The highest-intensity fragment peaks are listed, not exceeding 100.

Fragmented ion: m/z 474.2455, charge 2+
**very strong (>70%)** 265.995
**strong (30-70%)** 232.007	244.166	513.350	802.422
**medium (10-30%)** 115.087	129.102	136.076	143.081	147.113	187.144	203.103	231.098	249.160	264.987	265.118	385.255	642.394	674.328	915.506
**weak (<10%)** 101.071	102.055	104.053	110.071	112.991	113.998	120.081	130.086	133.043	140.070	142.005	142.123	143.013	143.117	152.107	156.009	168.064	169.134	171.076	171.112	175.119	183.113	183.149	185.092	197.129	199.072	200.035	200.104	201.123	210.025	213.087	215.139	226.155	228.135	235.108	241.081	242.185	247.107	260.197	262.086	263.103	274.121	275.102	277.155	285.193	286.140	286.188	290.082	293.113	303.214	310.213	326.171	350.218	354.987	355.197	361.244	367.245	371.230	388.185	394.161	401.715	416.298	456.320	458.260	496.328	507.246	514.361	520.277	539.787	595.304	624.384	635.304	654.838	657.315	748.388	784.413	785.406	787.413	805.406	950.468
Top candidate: AAGIDFEPK
Estimated confidence: 0.99
Mods: none
Chemical formula: C43H66N10O14
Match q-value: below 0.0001
Protein match: Uncharacterized protein (DPMN_008360, A0A9D4N088)
Fragment ions: 244.166 = y2+, 115.087 = a2+, 129.102 = y1-H2O+, 143.081 = b2+, 147.113 = y1+, 635.304 = y5+, 805.406 = y7+, 120.081 = imm. F, 102.055 = imm. E, 520.277 = y4+, 355.197 = y3-H2O+, 130.086 = y1-NH3+, 200.104 = b3+, 226.155 = y2-H2O+, 748.388 = y6+
Probable second peptide in the scan: ITEYLC[Carbamidomethyl]EPLRK [z=3] - 215.139 = b2+, 303.214 = y2+, 416.298 = y3+, 507.246 = b4+, 513.350 = y4+, 642.394 = y5+, 802.422 = y6+, 915.506 = y7+

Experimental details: The sample is from Dreissena rostriformis bugensis. Conditions of this sample: material: digestive gland. Cleaved with trypsin. Instrument | Q Exactive HF-X.